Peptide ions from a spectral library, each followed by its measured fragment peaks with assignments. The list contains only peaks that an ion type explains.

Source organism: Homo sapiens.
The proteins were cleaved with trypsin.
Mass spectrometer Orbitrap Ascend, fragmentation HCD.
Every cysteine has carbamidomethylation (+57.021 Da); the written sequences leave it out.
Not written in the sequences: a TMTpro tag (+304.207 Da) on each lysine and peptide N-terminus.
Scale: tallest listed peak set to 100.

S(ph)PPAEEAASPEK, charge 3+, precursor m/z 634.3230
    259.092, 16 "internal EE"
    330.129, 12 "internal AEE"
    339.211, 52 "y3++"
    382.727, 8 "y4++"
    451.319, 44 "y1"
    471.287, 12 "b2-H3PO4"
    472.212, 9 "b1"
    524.234, 7 "internal PPAEE"
    580.362, 32 "y2"
    639.378, 24 "b4-H3PO4"
    677.414, 100 "y3"
    737.355, 30 "b4"
    764.446, 35 "y4"
    768.420, 12 "b5-H3PO4"
    835.484, 11 "y5"
    866.396, 20 "b5"
    897.462, 9 "b6-H3PO4"
    968.500, 10 "b7-H3PO4"
    995.439, 12 "b6"
    1039.536, 9 "b8-H3PO4"
Posterior probability: 0.99